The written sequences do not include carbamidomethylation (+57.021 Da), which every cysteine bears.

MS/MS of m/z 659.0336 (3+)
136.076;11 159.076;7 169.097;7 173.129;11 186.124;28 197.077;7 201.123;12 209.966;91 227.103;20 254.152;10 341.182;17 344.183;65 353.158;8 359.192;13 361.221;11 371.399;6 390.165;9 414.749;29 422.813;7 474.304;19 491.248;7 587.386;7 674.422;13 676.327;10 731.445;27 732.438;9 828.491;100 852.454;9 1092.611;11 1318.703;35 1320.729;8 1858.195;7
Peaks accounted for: y3 +SVR at 361.221, y4 +L at 474.304, y5 +L at 587.386, y6 +S at 674.422, y7 +G at 731.445, y8 +P at 828.491, y8 2+ at 414.749, y10 +YT at 1092.611, y12 +PE at 1318.703, y16 2+ at 852.454, b2 +AS at 159.076, b4 +IS at 359.192, b3-H2O at 254.152, b4-H2O at 341.182, int. SI-CO at 173.129, int. GK at 186.124, int. SI at 201.123, int. PE at 227.103, int. PEY at 390.165, immonium Y at 136.076
Proposed sequence: ASISIGKPEYTPGSLLSVR (prob. 99%)
Mods: none | Formula: C88H147N23O28 | Precursor mass error: +0.2 ppm | Intensity explained: 63% | Species: Dictyostelium discoideum | Residues whose order the peaks leave open: A1-S2, I5-K7, P8-E9, Y10-T11, S17-R19

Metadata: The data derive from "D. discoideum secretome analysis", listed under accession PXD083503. The sample analysed here came from Dictyostelium discoideum. Experimental condition: material: culture supernatant (secretome); treatment: starvation; time: 6 h; medium: phosphate buffer-sorbitol with 100 µM CaCl2. Enzyme: trypsin. The measurements were made on Q Exactive.